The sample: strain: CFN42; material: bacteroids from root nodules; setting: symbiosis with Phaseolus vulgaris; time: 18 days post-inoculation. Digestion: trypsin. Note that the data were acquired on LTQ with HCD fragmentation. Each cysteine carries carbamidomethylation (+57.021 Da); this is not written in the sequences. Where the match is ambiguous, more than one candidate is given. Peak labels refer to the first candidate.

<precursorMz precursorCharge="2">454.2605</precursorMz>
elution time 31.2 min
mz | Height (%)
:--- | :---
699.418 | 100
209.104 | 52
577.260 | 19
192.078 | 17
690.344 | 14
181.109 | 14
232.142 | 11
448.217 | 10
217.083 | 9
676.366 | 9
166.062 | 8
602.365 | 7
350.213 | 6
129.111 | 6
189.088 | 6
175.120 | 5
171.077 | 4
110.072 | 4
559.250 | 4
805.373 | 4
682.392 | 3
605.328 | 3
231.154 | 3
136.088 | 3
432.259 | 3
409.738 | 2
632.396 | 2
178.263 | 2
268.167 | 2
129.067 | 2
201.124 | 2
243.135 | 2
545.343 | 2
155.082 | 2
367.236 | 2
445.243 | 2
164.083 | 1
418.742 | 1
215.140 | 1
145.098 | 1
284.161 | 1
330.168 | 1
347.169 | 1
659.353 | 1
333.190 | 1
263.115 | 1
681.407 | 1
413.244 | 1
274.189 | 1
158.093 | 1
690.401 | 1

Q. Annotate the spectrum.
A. 699.418 y7, 209.104 b2, 181.109 a2, 602.365 y6, 350.213 y7++, 175.120 y1, 110.072 H immonium, 682.392 y7-NH3, 432.259 y4, 409.738 y8-H2O++, 268.167 internal PGI, 545.343 y5, 155.082 internal PG, 367.236 internal PGIV, 418.742 y8++, 333.190 y3, 681.407 y7-H2O, 158.093 y1-NH3

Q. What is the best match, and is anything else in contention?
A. AHPGIVSAR, high
Another precursor seems to contribute: TDIETDGR [z=2] - 217.083 b2, 232.142 y2, 330.168 b3, 347.169 y3, 448.217 y4, 577.260 y5, 690.344 y6, 805.373 y7